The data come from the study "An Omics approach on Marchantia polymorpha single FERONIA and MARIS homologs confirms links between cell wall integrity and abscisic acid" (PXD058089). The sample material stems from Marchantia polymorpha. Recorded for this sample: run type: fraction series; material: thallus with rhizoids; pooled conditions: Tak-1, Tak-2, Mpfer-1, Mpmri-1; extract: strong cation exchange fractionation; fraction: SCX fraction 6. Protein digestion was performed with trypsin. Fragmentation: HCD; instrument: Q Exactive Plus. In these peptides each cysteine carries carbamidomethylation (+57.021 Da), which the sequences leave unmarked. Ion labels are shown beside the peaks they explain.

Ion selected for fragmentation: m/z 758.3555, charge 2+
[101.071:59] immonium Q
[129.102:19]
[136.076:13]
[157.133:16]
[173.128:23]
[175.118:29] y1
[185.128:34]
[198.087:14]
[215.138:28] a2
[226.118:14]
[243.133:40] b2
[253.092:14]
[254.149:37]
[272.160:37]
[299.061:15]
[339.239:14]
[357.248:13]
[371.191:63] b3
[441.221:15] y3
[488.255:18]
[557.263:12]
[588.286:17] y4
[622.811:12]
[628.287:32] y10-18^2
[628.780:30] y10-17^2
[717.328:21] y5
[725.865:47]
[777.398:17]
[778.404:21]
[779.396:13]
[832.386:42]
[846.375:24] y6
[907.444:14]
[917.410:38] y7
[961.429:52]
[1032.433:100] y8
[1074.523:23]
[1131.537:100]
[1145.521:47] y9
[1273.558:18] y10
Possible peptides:
1. LEQIDAEEFHER	0.99
Monoisotopic mass: 1514.7001 Da
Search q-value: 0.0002
Order not fixed by the main ion series: L1-E2, H10-E11